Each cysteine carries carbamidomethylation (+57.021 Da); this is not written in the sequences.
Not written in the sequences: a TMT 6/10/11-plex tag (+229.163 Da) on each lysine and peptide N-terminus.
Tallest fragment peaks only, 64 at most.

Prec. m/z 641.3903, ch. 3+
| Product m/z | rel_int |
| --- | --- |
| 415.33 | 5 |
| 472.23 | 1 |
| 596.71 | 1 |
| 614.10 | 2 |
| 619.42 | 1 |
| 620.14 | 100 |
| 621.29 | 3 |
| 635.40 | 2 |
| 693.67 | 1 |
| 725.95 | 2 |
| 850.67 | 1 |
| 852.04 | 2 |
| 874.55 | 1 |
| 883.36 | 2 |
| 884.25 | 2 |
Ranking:
- TLLM(ox)LFEKPSLR: 90%
Formula: C83[13C]8H154N18[15N]2O22S
Calculated monoisotopic mass: 1921.1476 Da
Mass error: +0.7 ppm
Backbone bonds with an ion: 2 of 11
Source protein: ornithine carbamoyltransferase (PAPYR_1385, A0ABQ8UXT3)
Position in protein: 41-52
Protein's organism: Paratrimastix pyriformis
Explained peaks: 415.33 [y(5)++], 725.95 [b(8)++]

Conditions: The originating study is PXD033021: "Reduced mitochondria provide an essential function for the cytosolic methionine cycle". Source organism: Paratrimastix pyriformis. The study maps the subcellular proteome of the free-living anaerobic flagellate Paratrimastix pyriformis, which has reduced mitochondria, using LOPIT. Differential centrifugation fractions were TMT-labelled, pooled into one multiplex and split into high-pH reversed-phase fractions, to assign proteins to organelles including those of one-carbon folate metabolism. Experimental condition: material: cells; tmt channels: differential centrifugation subcellular fractions (LOPIT). The proteins underwent trypsin digestion. The mass spectrometer used was Orbitrap Fusion, with CID as the fragmentation method. Expect fragment mass errors of up to 0.5 m/z.